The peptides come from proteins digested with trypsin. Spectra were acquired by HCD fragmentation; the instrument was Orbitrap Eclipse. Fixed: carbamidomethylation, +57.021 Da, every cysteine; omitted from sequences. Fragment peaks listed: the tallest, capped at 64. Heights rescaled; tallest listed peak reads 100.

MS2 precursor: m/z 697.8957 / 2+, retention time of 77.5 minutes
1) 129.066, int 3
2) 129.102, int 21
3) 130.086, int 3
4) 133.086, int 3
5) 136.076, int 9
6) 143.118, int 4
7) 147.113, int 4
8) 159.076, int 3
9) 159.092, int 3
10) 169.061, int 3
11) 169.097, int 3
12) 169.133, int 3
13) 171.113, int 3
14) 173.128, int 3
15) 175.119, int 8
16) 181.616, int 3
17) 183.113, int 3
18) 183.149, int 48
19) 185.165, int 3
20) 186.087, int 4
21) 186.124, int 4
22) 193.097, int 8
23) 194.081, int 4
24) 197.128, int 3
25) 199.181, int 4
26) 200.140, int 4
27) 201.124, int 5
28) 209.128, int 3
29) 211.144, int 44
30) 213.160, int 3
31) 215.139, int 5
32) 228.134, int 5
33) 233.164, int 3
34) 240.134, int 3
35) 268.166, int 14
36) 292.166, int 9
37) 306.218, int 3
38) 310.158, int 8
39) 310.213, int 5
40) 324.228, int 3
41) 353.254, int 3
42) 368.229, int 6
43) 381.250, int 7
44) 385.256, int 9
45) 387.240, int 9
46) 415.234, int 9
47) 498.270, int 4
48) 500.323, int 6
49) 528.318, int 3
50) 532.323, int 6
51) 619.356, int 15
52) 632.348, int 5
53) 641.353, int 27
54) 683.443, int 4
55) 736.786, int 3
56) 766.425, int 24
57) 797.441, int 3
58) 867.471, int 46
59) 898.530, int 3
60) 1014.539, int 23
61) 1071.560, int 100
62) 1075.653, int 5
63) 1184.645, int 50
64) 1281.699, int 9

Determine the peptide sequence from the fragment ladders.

Precursor (2+) at m/z 697.8957: neutral mass 1393.777 Da.

y ions in order from the C-terminus, measured from water plus a proton (19.018):
y1 175.119: +156.101 = R
y3 385.256: +210.137 = a gap, perhaps L/I + P
y4 532.323: +147.067 = F
y5 619.356: +87.033 = S
y6 766.425: +147.069 = F
y7 867.471: +101.046 = T
y8 1014.539: +147.068 = F
y9 1071.560: +57.021 = G
y10 1184.645: +113.085 = L/I
y11 1281.699: +97.054 = P
The whole peptide (MH+) lies 113.09 above the last y ion, matching L/I

Reading the b ions from the N-terminus, with a proton (1.007) as the start:
b2 211.144: +210.137 = a gap, perhaps L/I + P
b3 324.228: +113.084 = L/I
b4 381.250: +57.022 = G
b5 528.318: +147.068 = F

That gives LPLGFTFSF<210.137>R; these steps do not settle the rest. Mass does not tell L from I, so L stands for either.

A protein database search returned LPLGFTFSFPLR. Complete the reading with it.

PL accounts for the 210.137 gap (calc. 210.137).
Whole peptide: calculated 1393.776 Da, measured 1393.777.

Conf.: 0.99
Assignments: 143.118: int. LG-CO | 171.113: int. LG | 175.119: y1 | 183.149: a2 | 211.144: b2 | 268.166: int. PLG | 306.218: b3-H2O | 324.228: b3 | 353.254: a4 | 368.229: y3-NH3 | 381.250: b4 | 385.256: y3 | 415.234: int. PLGF | 500.323: a5 | 528.318: b5 | 532.323: y4 | 619.356: y5 | 632.348: y11-H2O++ | 641.353: y11++ | 766.425: y6 | 867.471: y7 | 1014.539: y8 | 1071.560: y9 | 1184.645: y10 | 1281.699: y11